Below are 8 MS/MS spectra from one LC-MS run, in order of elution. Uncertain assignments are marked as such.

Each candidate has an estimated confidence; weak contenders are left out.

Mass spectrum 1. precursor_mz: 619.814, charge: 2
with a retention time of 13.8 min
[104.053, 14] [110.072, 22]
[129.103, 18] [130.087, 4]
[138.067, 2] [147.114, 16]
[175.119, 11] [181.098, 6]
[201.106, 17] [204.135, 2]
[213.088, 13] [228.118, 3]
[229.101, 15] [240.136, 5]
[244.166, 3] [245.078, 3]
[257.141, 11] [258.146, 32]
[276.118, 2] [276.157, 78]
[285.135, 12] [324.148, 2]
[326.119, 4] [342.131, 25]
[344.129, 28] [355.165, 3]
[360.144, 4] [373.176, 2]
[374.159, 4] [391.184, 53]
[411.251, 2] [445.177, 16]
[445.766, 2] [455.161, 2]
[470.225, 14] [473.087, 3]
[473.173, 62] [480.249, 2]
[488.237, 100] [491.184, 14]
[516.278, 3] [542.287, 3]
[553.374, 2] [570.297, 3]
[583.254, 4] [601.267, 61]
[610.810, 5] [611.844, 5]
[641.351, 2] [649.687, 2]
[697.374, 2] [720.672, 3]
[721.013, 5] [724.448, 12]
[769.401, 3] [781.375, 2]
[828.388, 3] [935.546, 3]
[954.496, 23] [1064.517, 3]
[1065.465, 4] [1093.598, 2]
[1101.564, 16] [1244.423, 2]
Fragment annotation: 104.053: immonium M, 110.072: immonium H, 175.119: y1, 257.141: a2, 285.135: b2, 324.148: b3-H2O, 411.251: y3, 542.287: y4, 610.810: p-H2O²⁺, 641.351: y5, 769.401: y6, 828.388: b7, 954.496: y8, 1064.517: b9, 1101.564: y9
Sequence: HFGQQVMVHR
Match confidence: probable
Modified residues: none
Molecular formula: C54H83N19O13S
Bond coverage: 7 of 9
Measured neutral mass: 1237.613 Da

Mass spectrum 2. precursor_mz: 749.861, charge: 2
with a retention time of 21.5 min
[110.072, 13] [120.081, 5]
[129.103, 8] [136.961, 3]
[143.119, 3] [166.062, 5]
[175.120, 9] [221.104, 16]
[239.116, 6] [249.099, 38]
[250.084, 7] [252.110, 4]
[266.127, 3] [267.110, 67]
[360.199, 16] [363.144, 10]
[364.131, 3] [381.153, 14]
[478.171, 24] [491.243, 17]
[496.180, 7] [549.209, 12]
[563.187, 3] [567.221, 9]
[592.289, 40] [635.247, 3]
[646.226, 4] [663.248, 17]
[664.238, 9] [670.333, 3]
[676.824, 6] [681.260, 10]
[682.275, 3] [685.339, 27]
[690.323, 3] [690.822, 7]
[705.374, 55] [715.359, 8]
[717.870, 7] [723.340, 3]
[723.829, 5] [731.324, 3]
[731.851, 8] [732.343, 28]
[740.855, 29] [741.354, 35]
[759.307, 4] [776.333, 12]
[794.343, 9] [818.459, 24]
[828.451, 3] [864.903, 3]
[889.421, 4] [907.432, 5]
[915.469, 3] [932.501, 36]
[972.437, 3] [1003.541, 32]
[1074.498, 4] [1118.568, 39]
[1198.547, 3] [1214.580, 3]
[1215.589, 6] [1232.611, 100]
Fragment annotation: 110.072: immonium H, 175.120: y1, 239.116: a2, 249.099: b2-H2O, 252.110: internal-HN, 267.110: b2, 360.199: y3, 363.144: b3-H2O, 381.153: b3, 478.171: b4-H2O, 491.243: y4, 496.180: b4, 549.209: b5-H2O, 567.221: b5, 592.289: y5, 663.248: b6-H2O, 664.238: b6-NH3, 676.824: y12-NH3²⁺, 681.260: b6, 685.339: y12²⁺, 705.374: y6, 740.855: p-H2O²⁺, 741.354: p-NH3²⁺, 776.333: b7-H2O, 794.343: b7, 818.459: y7, 889.421: b8-H2O, 907.432: b8, 915.469: y8-NH3, 932.501: y8, 1003.541: y9, 1118.568: y10, 1215.589: y11-NH3, 1232.611: y11
Sequence: EHNDANILTMGQR
Match confidence: confident
Modified residues: none
Molecular formula: C60H99N21O22S
Bond coverage: 11 of 12
Measured neutral mass: 1497.707 Da

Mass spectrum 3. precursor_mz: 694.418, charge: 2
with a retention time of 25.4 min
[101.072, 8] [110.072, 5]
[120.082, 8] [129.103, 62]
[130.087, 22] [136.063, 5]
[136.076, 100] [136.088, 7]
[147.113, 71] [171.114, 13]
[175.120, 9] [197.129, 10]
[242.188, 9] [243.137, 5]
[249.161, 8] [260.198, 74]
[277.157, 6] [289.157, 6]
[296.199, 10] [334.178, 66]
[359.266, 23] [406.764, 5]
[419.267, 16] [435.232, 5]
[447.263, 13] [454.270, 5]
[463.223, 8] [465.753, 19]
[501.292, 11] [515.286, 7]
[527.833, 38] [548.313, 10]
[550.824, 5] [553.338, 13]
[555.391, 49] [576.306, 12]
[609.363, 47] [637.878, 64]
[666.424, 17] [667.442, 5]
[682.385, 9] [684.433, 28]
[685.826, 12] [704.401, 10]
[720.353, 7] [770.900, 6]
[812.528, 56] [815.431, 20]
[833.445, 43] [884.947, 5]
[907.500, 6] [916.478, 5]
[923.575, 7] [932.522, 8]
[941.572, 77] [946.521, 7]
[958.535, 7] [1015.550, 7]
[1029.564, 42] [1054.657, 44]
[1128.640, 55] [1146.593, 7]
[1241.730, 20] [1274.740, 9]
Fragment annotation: 129.103: y1-H2O, 130.087: y1-NH3, 136.076: immonium Y, 147.113: y1, 171.114: b2, 197.129: internal-PV, 242.188: y2-H2O, 243.137: internal-LE, 249.161: internal-YL-CO, 260.198: y2, 277.157: internal-YL, 296.199: internal-PVV, 334.178: b3, 359.266: y3, 406.764: y7²⁺, 419.267: a4, 447.263: b4, 454.270: internal-KEPV, 463.223: internal-GYLE, 465.753: b8²⁺, 515.286: b9²⁺, 527.833: y9²⁺, 548.313: a5, 555.391: y5, 576.306: b5, 609.363: y10²⁺, 637.878: y11²⁺, 666.424: y6-H2O, 684.433: y6, 704.401: b6, 812.528: y7, 815.431: b7-H2O, 833.445: b7, 941.572: y8, 1029.564: b9, 1054.657: y9, 1128.640: b10, 1241.730: b11, 1274.740: y11
Sequence: LGYLEKEPVVLK
Match confidence: confident
Modified residues: none
Molecular formula: C66H110N14O18
Bond coverage: 11 of 11
Measured neutral mass: 1386.821 Da

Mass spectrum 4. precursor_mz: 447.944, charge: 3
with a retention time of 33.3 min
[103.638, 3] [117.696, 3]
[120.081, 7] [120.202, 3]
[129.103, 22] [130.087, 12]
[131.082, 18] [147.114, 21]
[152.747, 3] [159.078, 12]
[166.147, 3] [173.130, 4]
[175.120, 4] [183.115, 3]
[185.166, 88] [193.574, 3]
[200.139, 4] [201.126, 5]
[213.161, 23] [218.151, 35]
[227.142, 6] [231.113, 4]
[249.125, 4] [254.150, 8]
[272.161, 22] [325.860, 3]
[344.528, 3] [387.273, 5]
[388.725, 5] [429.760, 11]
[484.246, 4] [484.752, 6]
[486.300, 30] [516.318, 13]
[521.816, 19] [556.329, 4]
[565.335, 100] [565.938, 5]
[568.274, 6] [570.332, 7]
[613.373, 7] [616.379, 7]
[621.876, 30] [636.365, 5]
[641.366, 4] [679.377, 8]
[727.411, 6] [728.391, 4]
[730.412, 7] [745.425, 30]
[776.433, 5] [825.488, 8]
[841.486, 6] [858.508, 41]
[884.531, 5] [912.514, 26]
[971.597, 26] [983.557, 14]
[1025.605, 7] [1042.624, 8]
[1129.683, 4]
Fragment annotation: 129.103: y1-H2O, 130.087: y1-NH3, 131.082: internal-SA-CO, 147.114: y1, 159.078: internal-SA, 185.166: a2, 200.139: y2-H2O, 201.126: y2-NH3, 213.161: b2, 218.151: y2, 254.150: internal-LSA-H2O, 272.161: internal-LSA, 429.760: y7²⁺, 486.300: y8²⁺, 521.816: y9²⁺, 556.329: y10-H2O²⁺, 565.335: y10²⁺, 616.379: y5, 621.876: y11²⁺, 727.411: y6-H2O, 728.391: y6-NH3, 745.425: y6, 841.486: y7-NH3, 858.508: y7, 971.597: y8, 1025.605: y9-NH3, 1042.624: y9
Sequence: VLSALIERLEAK
Match confidence: confident
Modified residues: none
Molecular formula: C60H108N16O18
Bond coverage: 9 of 11
Measured neutral mass: 1340.810 Da
Probable second peptide in the scan: LKVILPYEIVR, 3+, precursor 448.29. Ions: 175.120: y1, 387.273: y3, 516.318: y4, 679.377: y5, 776.433: y6

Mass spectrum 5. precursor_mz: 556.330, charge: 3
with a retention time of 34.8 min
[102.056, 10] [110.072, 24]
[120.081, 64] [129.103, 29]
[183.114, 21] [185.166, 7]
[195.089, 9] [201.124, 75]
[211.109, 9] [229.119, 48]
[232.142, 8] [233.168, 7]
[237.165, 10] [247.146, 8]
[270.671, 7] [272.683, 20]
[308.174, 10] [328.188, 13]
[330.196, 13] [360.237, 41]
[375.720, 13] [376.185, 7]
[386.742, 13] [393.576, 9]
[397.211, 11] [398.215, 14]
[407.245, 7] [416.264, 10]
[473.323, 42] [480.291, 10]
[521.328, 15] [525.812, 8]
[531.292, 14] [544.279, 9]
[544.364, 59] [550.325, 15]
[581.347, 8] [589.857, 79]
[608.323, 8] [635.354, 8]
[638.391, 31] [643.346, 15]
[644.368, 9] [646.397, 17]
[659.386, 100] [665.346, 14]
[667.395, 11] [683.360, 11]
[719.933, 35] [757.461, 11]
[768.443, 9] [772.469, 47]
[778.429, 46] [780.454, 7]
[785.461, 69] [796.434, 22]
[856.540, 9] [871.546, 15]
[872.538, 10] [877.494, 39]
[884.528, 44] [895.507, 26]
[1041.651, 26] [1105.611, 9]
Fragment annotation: 102.056: a1, 110.072: immonium H, 120.081: immonium F, 129.103: y1-H2O, 195.089: internal-HG, 201.124: a2, 211.109: b2-H2O, 229.119: b2, 237.165: y4²⁺, 247.146: internal-VF, 272.683: y5²⁺, 308.174: internal-IHG, 328.188: internal-VLD, 330.196: y6²⁺, 360.237: y3, 376.185: b3, 386.742: y7²⁺, 407.245: internal-HGLV, 473.323: y4, 480.291: y13³⁺, 521.328: y10²⁺, 544.364: y5, 550.325: p-H2O³⁺, 581.347: y11-NH3²⁺, 589.857: y11²⁺, 608.323: b5-H2O, 646.397: y12²⁺, 659.386: y6, 665.346: b6-H2O, 683.360: b6, 719.933: y13²⁺, 768.443: a7, 772.469: y7, 778.429: b7-H2O, 796.434: b7, 871.546: y8, 877.494: b8-H2O, 895.507: b8, 1041.651: y10, 1105.611: b10-H2O
Sequence: EVFIHGLVLDALGRK
Match confidence: confident
Modified residues: none
Molecular formula: C77H127N21O20
Bond coverage: 11 of 14
Measured neutral mass: 1665.968 Da

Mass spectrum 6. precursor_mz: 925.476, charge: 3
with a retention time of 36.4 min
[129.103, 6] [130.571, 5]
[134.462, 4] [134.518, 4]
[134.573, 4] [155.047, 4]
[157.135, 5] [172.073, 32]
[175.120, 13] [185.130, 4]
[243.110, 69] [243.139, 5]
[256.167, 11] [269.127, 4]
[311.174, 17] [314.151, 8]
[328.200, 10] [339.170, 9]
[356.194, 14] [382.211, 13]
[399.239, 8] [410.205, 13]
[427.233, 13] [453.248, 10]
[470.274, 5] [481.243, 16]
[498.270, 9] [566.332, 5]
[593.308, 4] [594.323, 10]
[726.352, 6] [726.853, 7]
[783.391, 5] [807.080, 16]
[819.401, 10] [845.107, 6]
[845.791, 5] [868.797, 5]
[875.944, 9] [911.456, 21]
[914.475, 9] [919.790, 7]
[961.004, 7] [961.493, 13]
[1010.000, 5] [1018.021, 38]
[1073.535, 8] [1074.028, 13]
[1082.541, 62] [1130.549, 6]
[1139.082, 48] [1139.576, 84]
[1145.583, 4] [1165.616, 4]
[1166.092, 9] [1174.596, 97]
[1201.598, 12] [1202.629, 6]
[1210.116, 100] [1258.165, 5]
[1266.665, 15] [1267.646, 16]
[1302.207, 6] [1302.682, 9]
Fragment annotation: 155.047: b2-NH3, 157.135: internal-AL-CO, 172.073: b2, 175.120: y1, 185.130: internal-AL, 243.110: b3, 256.167: internal-ALA, 328.200: a4, 339.170: b4-NH3, 356.194: b4, 399.239: a5, 410.205: b5-NH3, 427.233: b5, 470.274: a6, 481.243: b6-NH3, 498.270: b6, 593.308: y10²⁺, 594.323: b7-NH3, 726.352: y12²⁺, 726.853: y12²⁺ isotope, 783.391: y7-H2O, 819.401: y13²⁺, 875.944: y14²⁺, 911.456: y15²⁺, 914.475: y8, 919.790: p-NH3³⁺, 961.004: y16²⁺, 1018.021: y17²⁺, 1073.535: y18-H2O²⁺, 1074.028: y18-NH3²⁺, 1082.541: y18²⁺, 1130.549: y19-NH3²⁺, 1139.082: y19²⁺, 1139.576: y19²⁺ isotope, 1166.092: y20-NH3²⁺, 1174.596: y20²⁺, 1201.598: y21-NH3²⁺, 1210.116: y21²⁺, 1258.165: y22-NH3²⁺, 1266.665: y22²⁺
Sequence: GNALAALENVALWHERDISHSSVER
Match confidence: confident
Modified residues: none
Molecular formula: C119H188N38O39
Bond coverage: 15 of 24
Measured neutral mass: 2773.406 Da

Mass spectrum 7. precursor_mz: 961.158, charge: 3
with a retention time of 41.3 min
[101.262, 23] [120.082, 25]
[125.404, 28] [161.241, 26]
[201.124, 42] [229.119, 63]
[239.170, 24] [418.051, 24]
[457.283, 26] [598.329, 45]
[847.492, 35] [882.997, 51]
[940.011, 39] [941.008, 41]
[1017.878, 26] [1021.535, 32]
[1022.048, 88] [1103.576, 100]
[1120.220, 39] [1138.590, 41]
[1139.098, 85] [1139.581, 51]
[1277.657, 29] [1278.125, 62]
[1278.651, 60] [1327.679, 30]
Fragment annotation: 201.124: a2, 229.119: b2, 598.329: y11²⁺, 940.011: y18²⁺, 1021.535: y19²⁺, 1138.590: y21²⁺, 1139.098: y21²⁺ isotope, 1277.657: y23²⁺
Sequence: DLVDYAYYDAGDIVLPPGRVQESLGR
Match confidence: possible
Measured neutral mass: 2880.452 Da

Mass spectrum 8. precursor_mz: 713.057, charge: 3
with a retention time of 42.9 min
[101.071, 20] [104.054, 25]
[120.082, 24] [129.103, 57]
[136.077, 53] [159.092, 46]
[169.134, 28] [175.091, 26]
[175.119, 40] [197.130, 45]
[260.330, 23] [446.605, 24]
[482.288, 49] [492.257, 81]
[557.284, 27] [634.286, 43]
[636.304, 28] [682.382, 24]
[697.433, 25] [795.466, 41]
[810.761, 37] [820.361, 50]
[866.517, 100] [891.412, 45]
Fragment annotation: 159.092: immonium W, 169.134: internal-VP-CO, 175.119: y1, 197.130: internal-VP, 482.288: b9²⁺, 634.286: y5, 682.382: b6, 795.466: b7, 820.361: y6, 866.517: b8, 891.412: y7
Sequence: RLVPTDLAPVLAAWSEENR
Match confidence: probable
Modified residues: none
Molecular formula: C95H153N27O29
Bond coverage: 8 of 18
Measured neutral mass: 2136.149 Da

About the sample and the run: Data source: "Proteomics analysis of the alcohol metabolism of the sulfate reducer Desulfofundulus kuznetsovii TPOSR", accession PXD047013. Sample: Desulfofundulus sp. TPOSR. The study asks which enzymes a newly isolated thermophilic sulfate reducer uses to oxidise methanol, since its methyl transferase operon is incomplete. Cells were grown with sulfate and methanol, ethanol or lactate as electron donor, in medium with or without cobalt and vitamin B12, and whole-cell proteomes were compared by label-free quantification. Experimental condition: strain: TPOSR (DSM 110707); genome: GCF_011393055.1; material: cells; treatment: lactate (20 mM) as electron donor; time: mid-exponential phase. Cleavage enzyme: trypsin. Precursors were fragmented using HCD; instrument: Orbitrap Exploris 480.